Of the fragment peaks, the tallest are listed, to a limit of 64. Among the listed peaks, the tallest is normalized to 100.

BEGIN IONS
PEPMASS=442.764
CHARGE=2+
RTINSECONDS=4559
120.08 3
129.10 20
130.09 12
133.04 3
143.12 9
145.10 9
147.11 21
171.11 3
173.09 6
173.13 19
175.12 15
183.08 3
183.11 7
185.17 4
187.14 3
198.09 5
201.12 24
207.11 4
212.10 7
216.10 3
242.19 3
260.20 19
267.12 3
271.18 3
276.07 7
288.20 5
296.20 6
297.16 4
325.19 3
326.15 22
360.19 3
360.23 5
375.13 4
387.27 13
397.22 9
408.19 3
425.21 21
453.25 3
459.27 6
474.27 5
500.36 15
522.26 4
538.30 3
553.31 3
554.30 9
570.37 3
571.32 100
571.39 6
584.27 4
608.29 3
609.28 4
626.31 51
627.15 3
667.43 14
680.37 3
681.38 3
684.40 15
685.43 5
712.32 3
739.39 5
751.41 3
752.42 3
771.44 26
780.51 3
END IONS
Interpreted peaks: 147.11 (y1), 360.23 (y3), 474.27 (y4), 571.32 (y5), 684.40 (y6), 771.44 (y7), 201.12 (b2), 129.10 (y1-H2O), 130.09 (y1-NH3), 554.30 (y5-NH3), 183.11 (b2-H2O), 296.20 (b3-H2O), 173.13 (a2), 212.10 (internal-PN), 326.15 (internal-PNN), 425.21 (internal-PNNV)
Leading candidate: ISIPNNVK (95%)
Mods: none
Chemical formula: C39H69N11O12
Explained intensity: 52%
Bonds covered: 6 of 7
Taxon: Homo sapiens
Neutral mass: 883.513 Da
Order not shown by the fragments: N6-V7

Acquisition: Sample from Homo sapiens. Conditions of this sample: strain: HEK293T; material: cells; method: Q Exactive, data-dependent MS/MS. Peptides were generated by digestion with trypsin. Dissociation method: HCD.